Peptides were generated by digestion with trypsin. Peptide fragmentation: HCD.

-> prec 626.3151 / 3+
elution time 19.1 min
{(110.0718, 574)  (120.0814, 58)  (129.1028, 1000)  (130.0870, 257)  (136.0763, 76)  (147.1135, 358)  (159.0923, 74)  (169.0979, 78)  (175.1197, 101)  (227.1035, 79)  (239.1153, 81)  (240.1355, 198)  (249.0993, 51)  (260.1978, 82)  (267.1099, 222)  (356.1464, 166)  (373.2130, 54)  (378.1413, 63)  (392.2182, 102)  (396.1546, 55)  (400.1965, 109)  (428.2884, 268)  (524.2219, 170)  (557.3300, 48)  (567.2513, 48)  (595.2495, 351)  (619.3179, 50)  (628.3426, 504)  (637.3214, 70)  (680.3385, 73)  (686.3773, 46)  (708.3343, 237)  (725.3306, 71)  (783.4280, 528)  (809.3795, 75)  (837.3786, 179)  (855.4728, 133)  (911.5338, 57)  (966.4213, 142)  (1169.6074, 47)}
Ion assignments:
y1	147.1135
y2	260.1978
y4	428.2884
y5	557.3300
y6	686.3773
y7	783.4280
y7²⁺	392.2182
y10	1169.6074
b2	267.1099
b3	396.1546
b5	595.2495
b6	708.3343
b7	837.3786
b8	966.4213
b12²⁺	725.3306
b14²⁺	809.3795
y1-H2O	129.1028
y1-NH3	130.0870
b2-H2O	249.0993
b3-H2O	378.1413
a2	239.1153
a5	567.2513
a6	680.3385
internal PA	169.0979
internal PE	227.1035
internal PEE	356.1464
internal PEEPAI	637.3214
imm H	110.0718
Peptide: HEEQAIEEKPEEPAIK
Probability: 99%
Could also be: none in contention
Theoretical neutral mass: 1875.9214 Da | Matched intensity: 77% | Cleavages seen: 12 of 15 | Neutral mass: 1875.923 Da | Order taken from the database: H1-E2, Q4-A5, P13-A14